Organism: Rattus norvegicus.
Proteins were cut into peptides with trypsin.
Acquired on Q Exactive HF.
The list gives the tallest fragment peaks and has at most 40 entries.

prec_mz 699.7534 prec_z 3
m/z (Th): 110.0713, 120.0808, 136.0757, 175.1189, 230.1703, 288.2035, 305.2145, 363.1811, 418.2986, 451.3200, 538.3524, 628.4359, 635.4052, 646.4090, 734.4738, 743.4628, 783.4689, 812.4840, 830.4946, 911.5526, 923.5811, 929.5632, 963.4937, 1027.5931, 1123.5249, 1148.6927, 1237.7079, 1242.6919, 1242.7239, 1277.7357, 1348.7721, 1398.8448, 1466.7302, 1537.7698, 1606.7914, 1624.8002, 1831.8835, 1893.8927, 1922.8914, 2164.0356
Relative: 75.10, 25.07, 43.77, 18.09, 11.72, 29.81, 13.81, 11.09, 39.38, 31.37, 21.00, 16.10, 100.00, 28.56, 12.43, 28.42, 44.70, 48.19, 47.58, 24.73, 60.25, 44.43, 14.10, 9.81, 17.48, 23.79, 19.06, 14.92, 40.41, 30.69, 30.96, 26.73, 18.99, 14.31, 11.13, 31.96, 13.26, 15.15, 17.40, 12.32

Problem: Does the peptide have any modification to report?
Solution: Yes - a TMTpro tag on the N-terminus, deamidation on N4 and a TMTpro tag on K14.

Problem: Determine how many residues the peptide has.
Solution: Number of residues: 14.

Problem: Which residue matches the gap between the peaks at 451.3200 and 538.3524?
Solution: Observed 87.0324, residue mass 87.0320, matched to serine (S).

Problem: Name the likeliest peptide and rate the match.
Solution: [TMTpro]-LPIN[Deamidated]SVYTGIVPSK[TMTpro]
Confidence in the match: high, 99%

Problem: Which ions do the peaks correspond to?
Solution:
- y1+, 451.3200
- y2+, 538.3524
- y3+, 635.4052
- y4+, 734.4738
- b1+, 418.2986
- b3+, 628.4359
- b4+, 743.4628
- b5+, 830.4946
- b6+, 929.5632
- b5-H2O+, 812.4840
- b6-H2O+, 911.5526
- Y immonium, 136.0757
- intact tag, 305.2145

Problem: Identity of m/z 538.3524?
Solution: The signal at m/z 538.3524 is annotated y2+: the last 2 residues (SK), charge 1+.

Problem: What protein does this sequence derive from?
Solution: Mitochondrial antiviral-signaling protein (Mavs, Q66HG9), residues 329 to 342.